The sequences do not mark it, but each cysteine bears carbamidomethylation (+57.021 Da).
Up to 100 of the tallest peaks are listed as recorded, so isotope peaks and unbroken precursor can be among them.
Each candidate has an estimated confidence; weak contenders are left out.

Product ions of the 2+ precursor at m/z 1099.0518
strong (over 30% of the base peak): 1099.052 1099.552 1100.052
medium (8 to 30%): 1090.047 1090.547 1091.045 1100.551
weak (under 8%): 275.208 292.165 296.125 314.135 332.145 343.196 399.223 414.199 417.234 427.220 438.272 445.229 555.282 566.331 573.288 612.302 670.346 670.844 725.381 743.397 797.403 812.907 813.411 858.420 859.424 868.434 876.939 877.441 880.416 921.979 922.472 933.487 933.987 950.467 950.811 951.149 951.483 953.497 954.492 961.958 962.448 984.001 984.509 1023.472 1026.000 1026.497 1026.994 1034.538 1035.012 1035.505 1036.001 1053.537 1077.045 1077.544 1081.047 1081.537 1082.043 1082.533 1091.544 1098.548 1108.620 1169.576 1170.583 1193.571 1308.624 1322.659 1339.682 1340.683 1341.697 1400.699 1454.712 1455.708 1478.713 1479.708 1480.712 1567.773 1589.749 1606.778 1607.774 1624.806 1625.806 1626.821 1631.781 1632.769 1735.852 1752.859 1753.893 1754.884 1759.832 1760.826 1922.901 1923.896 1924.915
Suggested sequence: ETTIQGLDGLSERCAQYKK - confident, 99%
Molecular formula: C92H153N27O33S; Theoretical neutral mass: 2196.0845 Da; Precursor mass error: +2.1 ppm; Bond coverage: 15 of 18; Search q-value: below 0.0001; Source protein: Fructose-bisphosphate aldolase B (Aldob, Q91Y97); Taxon: Mus musculus; Neutral mass: 2196.089 Da; Order taken from the database: G9-L10, S11-E12, C14-A15
Ions assigned:
mz,ion
275.208,y2
292.165,internal YK
314.135,b3-18
332.145,b3
343.196,internal TIQ
399.223,internal LDGL
414.199,internal QGLD
417.234,a4
427.220,b4-18
438.272,y3
445.229,b4
555.282,b5-18
566.331,y4
573.288,b5
612.302,b6-18
670.346,y11^2
670.844,y11^2 M+1
725.381,b7-18
743.397,b7
797.403,y6
812.907,y14^2
813.411,y14^2 M+1
858.420,b8
859.424,b8 M+1
868.434,y15-17^2
876.939,y15^2
877.441,y15^2 M+1
880.416,b16^2
933.487,y16^2
933.987,y16^2 M+1
953.497,y7
954.492,y7 M+1
961.958,b17^2
984.001,y17^2
984.509,y17^2 M+1
1026.000,b18^2
1026.497,b18^2 M+1
1026.994,b18^2 M+2
1034.538,y18^2
1090.047,precursor-18^2
1090.547,precursor-18^2 M+1
1091.045,precursor-18^2 M+2
1091.544,precursor-18^2 M+3
1099.052,precursor^2
1099.552,precursor^2 M+1
1100.052,precursor^2 M+2
1100.551,precursor^2 M+3
1169.576,y9
1170.583,y9 M+1
1322.659,y11-17
1339.682,y11
1340.683,y11 M+1
1341.697,y11 M+2
1400.699,b13
1454.712,y12
1455.708,y12 M+1
1567.773,y13
1606.778,y14-18
1607.774,y14-18 M+1
1624.806,y14
1625.806,y14 M+1
1626.821,y14 M+2
1631.781,b15
1735.852,y15-17
1752.859,y15
1759.832,b16
1760.826,b16 M+1
1922.901,b17
1923.896,b17 M+1
1924.915,b17 M+2

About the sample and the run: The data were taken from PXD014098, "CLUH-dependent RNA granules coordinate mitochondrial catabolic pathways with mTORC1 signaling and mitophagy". Origin (species): Mus musculus. Experimental condition: material: primary hepatocytes; genotype: liver-specific Cluh knockout. Protease for the digest: trypsin. How were the spectra acquired? On Q Exactive, using HCD.